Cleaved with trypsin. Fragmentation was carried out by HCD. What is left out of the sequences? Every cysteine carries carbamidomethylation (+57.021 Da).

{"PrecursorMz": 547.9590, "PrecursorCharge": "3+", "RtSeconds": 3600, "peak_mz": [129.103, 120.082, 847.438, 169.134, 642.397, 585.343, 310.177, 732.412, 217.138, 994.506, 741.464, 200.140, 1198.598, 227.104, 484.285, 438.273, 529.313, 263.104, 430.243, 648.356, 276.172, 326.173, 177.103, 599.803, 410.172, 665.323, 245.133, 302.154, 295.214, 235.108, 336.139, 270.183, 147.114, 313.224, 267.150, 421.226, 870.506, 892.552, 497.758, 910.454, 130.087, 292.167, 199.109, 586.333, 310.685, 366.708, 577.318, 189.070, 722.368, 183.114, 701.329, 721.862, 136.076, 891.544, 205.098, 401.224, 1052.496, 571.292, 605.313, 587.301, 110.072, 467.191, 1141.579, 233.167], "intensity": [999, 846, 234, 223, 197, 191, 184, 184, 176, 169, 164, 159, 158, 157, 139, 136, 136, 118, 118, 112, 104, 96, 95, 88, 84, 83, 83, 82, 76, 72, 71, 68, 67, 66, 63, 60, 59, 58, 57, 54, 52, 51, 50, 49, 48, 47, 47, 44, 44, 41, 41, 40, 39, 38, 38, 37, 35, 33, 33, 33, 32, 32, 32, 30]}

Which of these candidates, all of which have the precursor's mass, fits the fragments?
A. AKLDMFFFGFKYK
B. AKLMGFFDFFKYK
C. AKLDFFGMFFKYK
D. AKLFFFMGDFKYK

Answer B: AKLMGFFDFFKYK.

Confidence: secure, 99%
Interpreted peaks:
- 129.103: y1-H2O
- 120.082: imm F
- 847.438: y6
- 585.343: y4
- 310.177: y2
- 732.412: y5
- 217.138: int(LM-CO)
- 994.506: y7
- 200.140: b2
- 1198.598: y9
- 438.273: y3
- 263.104: int(FD)
- 648.356: b6
- 276.172: int(FK)
- 177.103: int(GF-CO)
- 599.803: y9++
- 410.172: int(FFD)
- 665.323: y10++
- 245.133: int(LM)
- 302.154: int(LMG)
- 295.214: b3-H2O
- 235.108: int(FD-CO)
- 336.139: int(MGF)
- 147.114: y1
- 313.224: b3
- 497.758: y7++
- 910.454: b8
- 130.087: y1-NH3
- 292.167: y2-H2O
- 366.708: y5++
- 189.070: int(MG)
- 722.368: y11++ isotope
- 183.114: b2-NH3
- 721.862: y11++
- 136.076: imm Y
- 205.098: int(GF)
- 571.292: y8++
- 467.191: int(GFFD)
- 1141.579: y8